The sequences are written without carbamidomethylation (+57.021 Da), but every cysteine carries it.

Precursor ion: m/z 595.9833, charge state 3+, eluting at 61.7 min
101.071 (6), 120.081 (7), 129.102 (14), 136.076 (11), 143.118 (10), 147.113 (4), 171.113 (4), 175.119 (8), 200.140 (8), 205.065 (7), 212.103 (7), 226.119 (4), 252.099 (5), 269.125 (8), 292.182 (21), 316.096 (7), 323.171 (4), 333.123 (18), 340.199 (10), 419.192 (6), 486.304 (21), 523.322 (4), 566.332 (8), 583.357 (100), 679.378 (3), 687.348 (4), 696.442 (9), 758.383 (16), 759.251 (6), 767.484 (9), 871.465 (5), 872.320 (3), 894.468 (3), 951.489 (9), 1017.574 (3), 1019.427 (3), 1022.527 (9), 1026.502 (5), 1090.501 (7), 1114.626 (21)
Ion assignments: 101.071 immonium Q, 136.076 immonium Y, 175.119 y1, 205.065 b2, 212.103 int PN, 226.119 int QP, 269.125 b3-CH4SO, 292.182 y5^2+, 316.096 b3-NH3, 333.123 b3, 340.199 int PNK, 419.192 int PSYA, 486.304 y4, 566.332 y5-NH3, 583.357 y5, 687.348 int PNKPSY, 696.442 y6, 767.484 y7, 1017.574 y9, 1026.502 b10-CH4SO, 1090.501 b10, 1114.626 y10
Putative IDs:
* M[+15.9949]GQPNKPSYAIPPTIR (0.99)
Mods: oxidation on M1 | Calculated mass: 1784.9243 Da | Error: +2.1 ppm | Explained intensity: 72% | Bond coverage: 9 of 15 | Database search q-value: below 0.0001 | Source protein: Pyridine nucleotide-disulfide oxidoreductase (trxB_2, A0AAI8ML46) | Position in protein: 129-144
Likely also present: GIAGGSAIYVER, 2+, precursor 596.82. Ions: 171.113 b2, 679.378 y5, 894.468 y8, 951.489 y9, 1022.527 y10

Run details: The sample analysed here came from Helicobacter cinaedi CCUG 18818 = ATCC BAA-847. Sample details: strain: ATCC BAA-847. The protease used was trypsin. The spectra were recorded on Q Exactive HF.